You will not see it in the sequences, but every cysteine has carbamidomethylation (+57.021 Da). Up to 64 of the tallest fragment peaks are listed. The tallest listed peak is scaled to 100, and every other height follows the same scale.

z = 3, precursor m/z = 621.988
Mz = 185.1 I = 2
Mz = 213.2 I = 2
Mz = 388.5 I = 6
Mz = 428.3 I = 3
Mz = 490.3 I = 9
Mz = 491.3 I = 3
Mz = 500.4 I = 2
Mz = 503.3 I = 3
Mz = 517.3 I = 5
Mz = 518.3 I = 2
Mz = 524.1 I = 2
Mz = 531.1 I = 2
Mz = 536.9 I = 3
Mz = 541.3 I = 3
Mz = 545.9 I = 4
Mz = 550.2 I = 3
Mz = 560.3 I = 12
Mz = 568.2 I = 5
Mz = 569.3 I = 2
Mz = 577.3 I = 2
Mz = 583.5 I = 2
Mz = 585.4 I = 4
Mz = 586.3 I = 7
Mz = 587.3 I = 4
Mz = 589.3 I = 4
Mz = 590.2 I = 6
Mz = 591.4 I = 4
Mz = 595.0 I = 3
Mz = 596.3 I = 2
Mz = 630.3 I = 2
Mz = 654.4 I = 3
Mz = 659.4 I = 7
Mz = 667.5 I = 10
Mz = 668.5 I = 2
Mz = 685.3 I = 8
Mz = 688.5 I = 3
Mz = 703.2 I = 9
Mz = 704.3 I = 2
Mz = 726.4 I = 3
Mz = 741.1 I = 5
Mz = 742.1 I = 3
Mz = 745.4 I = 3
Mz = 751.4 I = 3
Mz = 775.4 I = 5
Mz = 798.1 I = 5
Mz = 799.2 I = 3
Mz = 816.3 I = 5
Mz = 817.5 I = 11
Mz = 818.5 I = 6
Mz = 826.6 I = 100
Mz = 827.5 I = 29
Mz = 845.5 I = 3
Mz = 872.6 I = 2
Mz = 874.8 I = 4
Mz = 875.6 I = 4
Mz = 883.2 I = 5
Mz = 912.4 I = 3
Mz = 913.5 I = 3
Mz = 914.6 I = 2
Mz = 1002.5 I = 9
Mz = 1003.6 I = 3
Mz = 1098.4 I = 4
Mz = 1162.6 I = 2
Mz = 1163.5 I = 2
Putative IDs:
#1 VIGNFSSLTKPDDPAFR (confidence 99%)
Modified residues: none | Calculated mass: 1862.9527 Da | Species: Pseudomonas putida
What each peak is:
Mz = 185.1 I = 2 ann = unassigned
Mz = 213.2 I = 2 ann = b2
Mz = 388.5 I = 6 ann = unassigned
Mz = 428.3 I = 3 ann = unassigned
Mz = 490.3 I = 9 ann = y4
Mz = 491.3 I = 3 ann = y4 M+1
Mz = 500.4 I = 2 ann = unassigned
Mz = 503.3 I = 3 ann = unassigned
Mz = 517.3 I = 5 ann = unassigned
Mz = 518.3 I = 2 ann = unassigned
Mz = 524.1 I = 2 ann = unassigned
Mz = 531.1 I = 2 ann = unassigned
Mz = 536.9 I = 3 ann = unassigned
Mz = 541.3 I = 3 ann = unassigned
Mz = 545.9 I = 4 ann = unassigned
Mz = 550.2 I = 3 ann = unassigned
Mz = 560.3 I = 12 ann = unassigned
Mz = 568.2 I = 5 ann = unassigned
Mz = 569.3 I = 2 ann = unassigned
Mz = 577.3 I = 2 ann = unassigned
Mz = 583.5 I = 2 ann = unassigned
Mz = 585.4 I = 4 ann = unassigned
Mz = 586.3 I = 7 ann = unassigned
Mz = 587.3 I = 4 ann = unassigned
Mz = 589.3 I = 4 ann = unassigned
Mz = 590.2 I = 6 ann = unassigned
Mz = 591.4 I = 4 ann = unassigned
Mz = 595.0 I = 3 ann = unassigned
Mz = 596.3 I = 2 ann = unassigned
Mz = 630.3 I = 2 ann = unassigned
Mz = 654.4 I = 3 ann = unassigned
Mz = 659.4 I = 7 ann = unassigned
Mz = 667.5 I = 10 ann = y12^2
Mz = 668.5 I = 2 ann = unassigned
Mz = 685.3 I = 8 ann = unassigned
Mz = 688.5 I = 3 ann = unassigned
Mz = 703.2 I = 9 ann = y6-NH3
Mz = 704.3 I = 2 ann = y6-NH3 M+1
Mz = 726.4 I = 3 ann = unassigned
Mz = 741.1 I = 5 ann = y13^2
Mz = 742.1 I = 3 ann = unassigned
Mz = 745.4 I = 3 ann = unassigned
Mz = 751.4 I = 3 ann = unassigned
Mz = 775.4 I = 5 ann = unassigned
Mz = 798.1 I = 5 ann = y14^2
Mz = 799.2 I = 3 ann = unassigned
Mz = 816.3 I = 5 ann = unassigned
Mz = 817.5 I = 11 ann = y7
Mz = 818.5 I = 6 ann = unassigned
Mz = 826.6 I = 100 ann = y15^2
Mz = 827.5 I = 29 ann = unassigned
Mz = 845.5 I = 3 ann = b16^2
Mz = 872.6 I = 2 ann = unassigned
Mz = 874.8 I = 4 ann = unassigned
Mz = 875.6 I = 4 ann = unassigned
Mz = 883.2 I = 5 ann = y16^2
Mz = 912.4 I = 3 ann = unassigned
Mz = 913.5 I = 3 ann = unassigned
Mz = 914.6 I = 2 ann = unassigned
Mz = 1002.5 I = 9 ann = unassigned
Mz = 1003.6 I = 3 ann = unassigned
Mz = 1098.4 I = 4 ann = unassigned
Mz = 1162.6 I = 2 ann = unassigned
Mz = 1163.5 I = 2 ann = unassigned

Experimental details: Taxon: Pseudomonas putida KT2440. Proteolysis: trypsin. Instrument: LTQ Orbitrap Velos; fragmentation: CID. Fragment tolerance: 0.5 m/z.